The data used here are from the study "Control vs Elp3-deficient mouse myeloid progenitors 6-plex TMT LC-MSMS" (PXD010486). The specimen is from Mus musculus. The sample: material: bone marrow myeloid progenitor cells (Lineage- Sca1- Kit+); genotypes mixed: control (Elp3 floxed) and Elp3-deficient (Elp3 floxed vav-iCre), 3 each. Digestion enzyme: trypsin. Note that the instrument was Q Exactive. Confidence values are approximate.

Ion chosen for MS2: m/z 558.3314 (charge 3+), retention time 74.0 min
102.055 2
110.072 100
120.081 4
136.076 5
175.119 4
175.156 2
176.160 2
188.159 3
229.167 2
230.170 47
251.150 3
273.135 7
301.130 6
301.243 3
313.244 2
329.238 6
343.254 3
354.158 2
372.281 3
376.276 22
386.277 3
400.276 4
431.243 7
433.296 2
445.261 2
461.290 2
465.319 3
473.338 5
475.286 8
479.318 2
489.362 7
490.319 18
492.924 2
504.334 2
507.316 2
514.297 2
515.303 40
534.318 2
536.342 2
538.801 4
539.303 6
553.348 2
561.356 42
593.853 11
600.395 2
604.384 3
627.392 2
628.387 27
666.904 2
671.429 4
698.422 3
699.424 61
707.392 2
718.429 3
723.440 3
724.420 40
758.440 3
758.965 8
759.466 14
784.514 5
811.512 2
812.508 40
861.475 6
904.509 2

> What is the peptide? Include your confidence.
[TMT6plex]-VADIALHYANK[TMT6plex], very high

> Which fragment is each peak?
110.072: immonium H; 136.076: immonium Y; 230.170: whole tag; 251.150: LH internal; 273.135: HY-CO internal; 301.130: HY internal; 301.243: a1+; 329.238: b1+; 372.281: a2+; 376.276: y1+; 400.276: b2+; 431.243: y5++; 475.286: b7++; 490.319: y2+; 515.303: b3+; 561.356: y3+; 600.395: a4+; 628.387: b4+; 671.429: a5+; 699.424: b5+; 707.392: y4-NH3+; 724.420: y4+; 784.514: a6+; 812.508: b6+; 861.475: y5+

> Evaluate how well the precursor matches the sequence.
The theoretical value, m/z 558.3311, yields a relative error of +0.6 ppm.

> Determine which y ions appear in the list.
y1, y2, y3, y4 and y5.

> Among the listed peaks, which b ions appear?
b1, b2, b3, b4, b5, b6 and b7.